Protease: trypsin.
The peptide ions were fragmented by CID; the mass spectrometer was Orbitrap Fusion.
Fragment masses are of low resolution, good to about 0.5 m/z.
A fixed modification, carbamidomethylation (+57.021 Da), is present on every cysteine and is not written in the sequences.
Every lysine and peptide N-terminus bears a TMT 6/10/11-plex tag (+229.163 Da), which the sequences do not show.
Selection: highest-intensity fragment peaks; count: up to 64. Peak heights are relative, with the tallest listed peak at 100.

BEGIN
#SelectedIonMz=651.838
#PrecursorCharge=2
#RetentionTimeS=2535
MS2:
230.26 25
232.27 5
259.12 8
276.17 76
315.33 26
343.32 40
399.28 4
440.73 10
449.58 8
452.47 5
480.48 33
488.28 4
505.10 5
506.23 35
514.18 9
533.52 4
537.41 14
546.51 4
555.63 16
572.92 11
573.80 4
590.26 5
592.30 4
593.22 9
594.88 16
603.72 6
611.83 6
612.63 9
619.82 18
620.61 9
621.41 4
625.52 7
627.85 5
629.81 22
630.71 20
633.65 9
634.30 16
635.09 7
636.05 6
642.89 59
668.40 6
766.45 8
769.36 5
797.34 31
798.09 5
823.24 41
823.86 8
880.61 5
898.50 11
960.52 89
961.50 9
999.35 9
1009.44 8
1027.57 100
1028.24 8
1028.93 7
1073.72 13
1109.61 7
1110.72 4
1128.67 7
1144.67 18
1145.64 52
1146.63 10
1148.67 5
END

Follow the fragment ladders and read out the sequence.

With m/z 651.838 and charge 2+, the precursor has a neutral mass of 1301.661 Da.

y series read C-terminus first; origin at water plus a proton (19.018):
y2 276.17: +257.15 = a gap that fits A + W, or C(+57.02) + P, or E + Q, or R + T (order open)
y4 506.23: +230.06 = a gap that fits D + D, or E + T, or M + V (order open)
y6 766.45: +260.22 = a gap that fits E + M, or F + L/I, or L/I + M(+15.99), or P + Y (order open)
y7 823.24: +56.79 = G
y8 960.52: +137.28 = H
From the last y ion to the intact peptide (MH+): 342.15 = L/I with the terminal +229.16

b ions: N-terminus first, starting mass one proton (1.007):
b1 343.32: +342.31 = L/I with the terminal +229.16
b2 480.48: +137.16 = H
b3 537.41: +56.93 = G
b4 668.40: +130.99 = M
b5 797.34: +128.94 = E
b6 898.50: +101.16 = T
b7 1027.57: +129.07 = E
b8 1128.67: +101.10 = T
Gap between the last b ion and the whole peptide (MH+, less water): 155.99 = R

Sequence matched: LHGMETETR (theoretical mass 1301.660 Da). Caveat: nothing in these steps tells L from I.

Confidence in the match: almost certain, 99%
Annotation: y2-NH3 at 259.12 | y2 at 276.17 | a1 at 315.33 | b1 at 343.32 | b5++ at 399.28 | a2 at 452.47 | b2 at 480.48 | y4-H2O at 488.28 | y4 at 506.23 | b3 at 537.41 | parent-H2O++ at 642.89 | b4 at 668.40 | y6 at 766.45 | b5 at 797.34 | y7 at 823.24 | b6-H2O at 880.61 | b6 at 898.50 | y8 at 960.52 | y8 M+1 at 961.50 | b7 at 1027.57 | b8 at 1128.67